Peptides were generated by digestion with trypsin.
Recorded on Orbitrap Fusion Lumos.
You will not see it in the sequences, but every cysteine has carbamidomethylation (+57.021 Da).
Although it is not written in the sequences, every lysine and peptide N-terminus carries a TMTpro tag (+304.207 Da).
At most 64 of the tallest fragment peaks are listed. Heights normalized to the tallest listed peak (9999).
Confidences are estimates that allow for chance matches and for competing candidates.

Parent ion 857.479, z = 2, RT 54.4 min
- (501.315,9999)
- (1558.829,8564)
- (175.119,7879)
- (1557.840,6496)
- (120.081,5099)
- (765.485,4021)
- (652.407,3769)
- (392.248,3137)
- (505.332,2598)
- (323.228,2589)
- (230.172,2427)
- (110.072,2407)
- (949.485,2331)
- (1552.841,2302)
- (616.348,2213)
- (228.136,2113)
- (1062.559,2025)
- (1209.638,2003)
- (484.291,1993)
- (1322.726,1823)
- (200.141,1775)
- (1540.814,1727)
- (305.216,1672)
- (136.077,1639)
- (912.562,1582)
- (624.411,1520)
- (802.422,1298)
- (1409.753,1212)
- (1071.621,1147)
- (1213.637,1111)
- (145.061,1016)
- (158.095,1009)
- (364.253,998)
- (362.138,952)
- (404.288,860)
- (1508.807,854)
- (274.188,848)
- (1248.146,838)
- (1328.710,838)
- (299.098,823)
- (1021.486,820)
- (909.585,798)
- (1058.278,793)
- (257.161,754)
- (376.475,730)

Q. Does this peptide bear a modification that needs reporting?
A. The answer is no.

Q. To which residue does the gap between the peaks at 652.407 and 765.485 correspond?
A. The interval measures 113.078 and matches leucine or isoleucine (L/I), residue mass 113.084.

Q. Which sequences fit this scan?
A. SLFIFGEDNIVR (confidence 0.99)

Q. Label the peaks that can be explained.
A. 175.119 is y1; 274.188 is y2; 501.315 is y4; 616.348 is y5; 949.485 is y8; 1062.559 is y9; 1209.638 is y10; 1322.726 is y11; 392.248 is b1; 505.332 is b2; 652.407 is b3; 765.485 is b4; 912.562 is b5; 1213.637 is b8; 158.095 is y1-NH3; 257.161 is y2-NH3; 484.291 is y4-NH3; 364.253 is a1; 624.411 is a3; 200.141 is NI-CO internal; 228.136 is NI internal; 120.081 is imm. F; 305.216 is whole tag

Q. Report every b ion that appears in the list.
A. b1, b2, b3, b4, b5 and b8.